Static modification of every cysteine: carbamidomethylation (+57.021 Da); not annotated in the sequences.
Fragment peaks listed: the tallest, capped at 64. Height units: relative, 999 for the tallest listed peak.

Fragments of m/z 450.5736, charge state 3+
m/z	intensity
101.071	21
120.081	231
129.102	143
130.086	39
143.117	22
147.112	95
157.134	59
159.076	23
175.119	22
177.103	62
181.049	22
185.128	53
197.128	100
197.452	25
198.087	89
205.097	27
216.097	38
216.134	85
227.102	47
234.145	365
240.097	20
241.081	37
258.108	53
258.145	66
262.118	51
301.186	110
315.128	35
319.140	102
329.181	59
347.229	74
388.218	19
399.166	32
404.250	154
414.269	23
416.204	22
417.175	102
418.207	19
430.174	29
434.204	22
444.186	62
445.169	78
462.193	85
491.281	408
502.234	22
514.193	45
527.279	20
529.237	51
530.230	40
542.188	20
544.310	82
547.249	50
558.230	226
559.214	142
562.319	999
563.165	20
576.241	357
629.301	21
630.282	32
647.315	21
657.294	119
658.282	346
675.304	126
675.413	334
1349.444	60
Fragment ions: 147.112 [y1], 234.145 [y2], 347.229 [y3], 404.250 [y4], 491.281 [y5], 562.319 [y6], 258.108 [b2], 315.128 [b3], 462.193 [b4], 576.241 [b5], 675.304 [b6], 129.102 [y1-H2O], 130.086 [y1-NH3], 216.134 [y2-H2O], 544.310 [y6-H2O], 240.097 [b2-H2O], 241.081 [b2-NH3], 444.186 [b4-H2O], 445.169 [b4-NH3], 558.230 [b5-H2O], 559.214 [b5-NH3], 657.294 [b6-H2O], 658.282 [b6-NH3], 101.071 [a1], 434.204 [a4], 647.315 [a6], 157.134 [internal LA-CO], 159.076 [internal AS], 177.103 [internal GF-CO], 185.128 [internal LA], 198.087 [internal ASG-H2O], 205.097 [internal GF], 216.097 [internal ASG], 258.145 [internal SGL], 262.118 [internal FN], 319.140 [internal GFN], 329.181 [internal LASG], 418.207 [internal GFNV], 120.081 [F immonium]
Top hit: QEGFNVLASGLSK
Reliability: 99%
Mods: none
Formula: C59H96N16O20
Calculated mass: 1348.6987 Da
Matched intensity: 80%
Bonds covered: 11 of 12
From protein: Glucose-methanol-choline oxidoreductase N-terminal domain-containing protein (SMACR_06953, A0A8S8ZIQ8)
Order taken from the database: Q1-E2

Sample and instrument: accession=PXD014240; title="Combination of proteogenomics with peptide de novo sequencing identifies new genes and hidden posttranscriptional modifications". The sample material stems from Sordaria macrospora. Sample details: strain: R19027 (wild type); genotype: wild type; genome: PRJNA391581; material: mycelium; time: 7 days; medium: BMM liquid medium; method: trypsin digestion, pH 8. Proteins were digested with trypsin.